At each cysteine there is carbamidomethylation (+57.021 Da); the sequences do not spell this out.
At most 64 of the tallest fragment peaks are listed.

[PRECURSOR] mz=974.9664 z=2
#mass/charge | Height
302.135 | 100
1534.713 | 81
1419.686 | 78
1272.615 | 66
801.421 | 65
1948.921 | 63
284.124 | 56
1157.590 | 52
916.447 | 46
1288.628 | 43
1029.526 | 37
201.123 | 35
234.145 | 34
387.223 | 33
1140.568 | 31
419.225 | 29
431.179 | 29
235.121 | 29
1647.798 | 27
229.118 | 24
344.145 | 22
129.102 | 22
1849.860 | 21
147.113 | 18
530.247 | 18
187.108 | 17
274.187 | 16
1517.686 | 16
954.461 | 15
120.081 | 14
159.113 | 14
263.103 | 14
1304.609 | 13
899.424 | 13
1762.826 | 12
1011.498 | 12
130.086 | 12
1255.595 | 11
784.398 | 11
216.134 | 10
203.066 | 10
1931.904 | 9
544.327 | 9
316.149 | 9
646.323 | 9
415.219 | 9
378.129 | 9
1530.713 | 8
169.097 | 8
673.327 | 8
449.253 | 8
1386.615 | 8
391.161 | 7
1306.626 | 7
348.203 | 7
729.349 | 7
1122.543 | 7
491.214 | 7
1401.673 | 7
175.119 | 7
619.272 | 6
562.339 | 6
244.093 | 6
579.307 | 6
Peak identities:
147.113  y(1) +K
234.145  y(2) +S
419.225  y(4) +GQ
801.421  y(7) +RPE
916.447  y(8) +D
1029.526  y(9) +I
1157.590  y(10) +Q
1272.615  y(11) +D
1419.686  y(12) +F
1534.713  y(13) +D
1647.798  y(14) +I
1762.826  y(15) +D
1849.860  y(16) +S
187.108  b(2) +VS
302.135  b(3) +D
415.219  b(4) +I
530.247  b(5) +D
1304.609  b(11)
1401.673  b(12) +P
1530.713  b(13) +E
129.102  y(1)-H2O
130.086  y(1)-NH3
216.134  y(2)-H2O
784.398  y(7)-NH3
899.424  y(8)-NH3
1140.568  y(10)-NH3
1255.595  y(11)-NH3
1517.686  y(13)-NH3
169.097  b(2)-H2O
284.124  b(3)-H2O
159.113  a(2)
387.223  a(4)
1948.921  prec
201.123  int. DI-CO
203.066  int. SD
229.118  int. DI
244.093  int. DQ
263.103  int. DF
316.149  int. SDI
344.145  int. DID
378.129  int. DFD
391.161  int. FDQ
431.179  int. SDID
491.214  int. DIDF
120.081  imm(F)
Match: VSDIDFDQIDRPEGQSK
Certainty: almost certain, 99%
Mods: none
Chemical formula: C82H129N23O32
Theoretical neutral mass: 1947.9174 Da
Matched intensity: 85%
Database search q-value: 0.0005
Organism: Spodoptera frugiperda
Measured neutral mass: 1947.918 Da
Order not shown by the fragments: G14-Q15

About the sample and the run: Species in the dataset: Spodoptera frugiperda and Trichoplusia ni. Experimental condition: strain: Sf21; material: cells; extract: tryptic peptides, high pH reversed-phase prefractionated; method: MaxQuant Andromeda peak list, HCD FTMS. enzyme=trypsin. Multiply charged fragments may be listed at their singly charged m/z, since the data were charge-deconvoluted.